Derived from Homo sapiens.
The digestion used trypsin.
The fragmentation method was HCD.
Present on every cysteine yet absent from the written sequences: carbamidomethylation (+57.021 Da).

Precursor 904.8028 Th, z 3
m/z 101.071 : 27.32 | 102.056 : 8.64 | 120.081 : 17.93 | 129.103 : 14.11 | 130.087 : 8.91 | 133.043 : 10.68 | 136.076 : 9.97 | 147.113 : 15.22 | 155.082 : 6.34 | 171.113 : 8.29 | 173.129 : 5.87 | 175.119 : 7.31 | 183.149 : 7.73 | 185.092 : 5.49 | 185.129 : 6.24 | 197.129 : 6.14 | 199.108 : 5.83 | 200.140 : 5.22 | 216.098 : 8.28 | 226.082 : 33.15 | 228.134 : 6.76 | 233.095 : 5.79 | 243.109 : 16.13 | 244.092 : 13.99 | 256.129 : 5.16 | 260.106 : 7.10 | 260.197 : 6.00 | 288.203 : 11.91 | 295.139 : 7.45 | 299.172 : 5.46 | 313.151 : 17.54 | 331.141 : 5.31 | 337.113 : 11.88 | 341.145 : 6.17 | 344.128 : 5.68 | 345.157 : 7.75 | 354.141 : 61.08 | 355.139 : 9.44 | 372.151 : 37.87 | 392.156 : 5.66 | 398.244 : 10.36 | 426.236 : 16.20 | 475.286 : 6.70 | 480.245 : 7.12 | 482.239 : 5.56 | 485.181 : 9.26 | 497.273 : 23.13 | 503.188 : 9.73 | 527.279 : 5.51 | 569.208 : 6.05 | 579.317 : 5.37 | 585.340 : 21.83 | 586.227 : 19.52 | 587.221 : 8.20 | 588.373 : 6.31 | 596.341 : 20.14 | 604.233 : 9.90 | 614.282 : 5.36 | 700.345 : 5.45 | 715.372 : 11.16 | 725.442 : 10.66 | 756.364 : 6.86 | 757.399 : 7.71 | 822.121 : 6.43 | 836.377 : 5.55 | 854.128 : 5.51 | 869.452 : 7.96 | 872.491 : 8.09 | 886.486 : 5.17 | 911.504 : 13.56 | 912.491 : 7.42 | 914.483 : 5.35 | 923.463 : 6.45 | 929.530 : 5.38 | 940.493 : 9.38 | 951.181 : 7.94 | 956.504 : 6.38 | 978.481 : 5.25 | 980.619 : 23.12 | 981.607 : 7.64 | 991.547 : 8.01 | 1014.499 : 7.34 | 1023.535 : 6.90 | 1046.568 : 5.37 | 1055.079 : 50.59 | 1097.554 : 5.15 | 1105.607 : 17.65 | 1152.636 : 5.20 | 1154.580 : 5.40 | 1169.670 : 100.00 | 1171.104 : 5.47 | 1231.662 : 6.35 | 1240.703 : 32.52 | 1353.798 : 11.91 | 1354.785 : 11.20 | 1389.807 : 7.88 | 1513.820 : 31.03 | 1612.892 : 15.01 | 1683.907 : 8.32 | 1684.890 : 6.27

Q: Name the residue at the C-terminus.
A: That is lysine (K).

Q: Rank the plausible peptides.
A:
1) ENQMTPTNLAVCLAPSLFHLNTLK, 0.99

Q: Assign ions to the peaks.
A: immonium Q at 101.071; a1 at 102.056; immonium F at 120.081; y1-H2O at 129.103; y1-NH3 at 130.087; immonium C(cam) at 133.043; y1 at 147.113; AV internal at 171.113; PS internal at 185.092; LA internal at 185.129; TP internal at 199.108; NL-CO internal at 200.140; a2 at 216.098; b2-H2O at 226.082; NL internal at 228.134; MT internal at 233.095; NQ internal at 243.109; b2 at 244.092; APS internal at 256.129; QM internal at 260.106; y2 at 260.197; PTN-H2O internal at 295.139; NLA internal at 299.172; PTN internal at 313.151; AVC internal at 331.141; CLA internal at 345.157; b3-H2O at 354.141; b3 at 372.151; PTNL internal at 426.236; y4 at 475.286; b4-H2O at 485.181; PTNLA internal at 497.273; b4 at 503.188; y10 2+ at 585.340; b5-H2O at 586.227; b5-NH3 at 587.221; y5 at 588.373; PTNLAV internal at 596.341; b5 at 604.233; y6 at 725.442; y13 2+ at 757.399; y7 at 872.491; y19-NH3 2+ at 1046.568; y19 2+ at 1055.079; y20 2+ at 1105.607; y10-NH3 at 1152.636; y10 at 1169.670; y21 2+ at 1171.104; y11 at 1240.703; y12 at 1353.798; y13 at 1513.820; y14 at 1612.892; y15 at 1683.907

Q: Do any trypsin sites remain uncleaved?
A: No site was missed.